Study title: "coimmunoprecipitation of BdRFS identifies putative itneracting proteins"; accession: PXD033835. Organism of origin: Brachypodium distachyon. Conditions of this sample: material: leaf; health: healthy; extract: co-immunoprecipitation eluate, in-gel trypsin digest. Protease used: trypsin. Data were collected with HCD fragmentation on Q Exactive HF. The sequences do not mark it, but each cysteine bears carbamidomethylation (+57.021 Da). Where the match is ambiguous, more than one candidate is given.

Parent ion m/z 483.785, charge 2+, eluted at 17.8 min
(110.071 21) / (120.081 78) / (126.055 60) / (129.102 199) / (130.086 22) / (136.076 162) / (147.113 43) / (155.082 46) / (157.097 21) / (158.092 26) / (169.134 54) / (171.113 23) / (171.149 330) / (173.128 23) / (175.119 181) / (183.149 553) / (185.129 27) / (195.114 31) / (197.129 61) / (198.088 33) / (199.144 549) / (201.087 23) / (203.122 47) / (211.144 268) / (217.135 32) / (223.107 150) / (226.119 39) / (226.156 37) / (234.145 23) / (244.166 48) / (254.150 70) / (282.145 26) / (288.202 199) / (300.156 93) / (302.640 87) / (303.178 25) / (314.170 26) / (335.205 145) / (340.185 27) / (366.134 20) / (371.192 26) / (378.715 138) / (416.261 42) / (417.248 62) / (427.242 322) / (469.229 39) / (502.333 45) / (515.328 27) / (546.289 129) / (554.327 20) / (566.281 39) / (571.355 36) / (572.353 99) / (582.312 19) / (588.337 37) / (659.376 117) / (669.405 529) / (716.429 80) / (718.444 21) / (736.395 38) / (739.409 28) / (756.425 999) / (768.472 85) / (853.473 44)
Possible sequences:
* LPPIEEIR | high, 99%
Mods: none
Calculated monoisotopic mass: 965.5546 Da
Bonds covered: 7 of 7
Protein: Uncharacterized protein (LOC100823036, I1GT57)
Order not shown by the fragments: none
Peak labels: 158.09 is y1-NH3, 175.12 is y1, 183.15 is a2, 195.11 is internal PP, 211.14 is b2, 288.20 is y2, 340.19 is internal PIE, 378.72 is y6^2, 417.25 is y3, 427.24 is y7^2, 469.23 is internal PIEE, 546.29 is y4, 566.28 is internal PPIEE, 582.31 is internal PIEEI, 659.38 is y5, 739.41 is y6-NH3, 756.43 is y6, 853.47 is y7